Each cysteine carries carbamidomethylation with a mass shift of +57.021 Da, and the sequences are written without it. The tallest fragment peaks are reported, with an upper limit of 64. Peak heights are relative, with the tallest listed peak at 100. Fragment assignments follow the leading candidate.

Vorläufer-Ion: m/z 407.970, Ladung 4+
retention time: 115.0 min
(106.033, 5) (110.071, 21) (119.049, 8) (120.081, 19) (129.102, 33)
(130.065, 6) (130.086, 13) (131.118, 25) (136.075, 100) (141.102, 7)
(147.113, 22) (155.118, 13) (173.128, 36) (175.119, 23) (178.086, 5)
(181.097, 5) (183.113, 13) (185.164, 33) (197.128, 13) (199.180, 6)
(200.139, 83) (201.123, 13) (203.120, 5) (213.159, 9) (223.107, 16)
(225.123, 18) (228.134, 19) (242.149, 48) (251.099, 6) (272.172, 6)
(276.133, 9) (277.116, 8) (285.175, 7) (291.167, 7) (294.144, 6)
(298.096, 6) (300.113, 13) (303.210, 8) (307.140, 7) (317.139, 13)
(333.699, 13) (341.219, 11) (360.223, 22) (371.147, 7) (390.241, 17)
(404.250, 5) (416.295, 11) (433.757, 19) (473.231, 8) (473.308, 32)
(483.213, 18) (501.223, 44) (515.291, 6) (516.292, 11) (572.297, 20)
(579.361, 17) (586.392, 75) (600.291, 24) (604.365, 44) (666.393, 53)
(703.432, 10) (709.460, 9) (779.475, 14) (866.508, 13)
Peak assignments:
136.075 → Y immonium
173.128 → internal SL-CO
175.119 → y(1)
183.113 → internal SL-H2O
200.139 → y(3)-NH3++
201.123 → internal SL
300.113 → b(2)-NH3
303.210 → y(2)
317.139 → b(2)
333.699 → y(5)++
390.241 → y(6)++
416.295 → y(3)
433.757 → y(7)++
473.231 → b(8)-H2O++
483.213 → b(4)-H2O
501.223 → b(4)
515.291 → y(8)++
572.297 → a(5)
579.361 → y(4)
600.291 → b(5)
666.393 → y(5)
779.475 → y(6)
866.508 → y(7)
Candidates, best first:
* CRPSVYSLSYIKR | 0.99
PTMs: only the fixed ones | Explained intensity: 48% | From protein: Ornithine decarboxylase antizyme 3 (OAZ3, Q9UMX2) | Protein positions: 6-18 | Taxon: Homo sapiens | Neutral mass: 1627.851 Da

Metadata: The sample was sourced from Homo sapiens. Conditions of this sample: material: ejaculated spermatozoa. The digestion used trypsin. Fragmentation: HCD.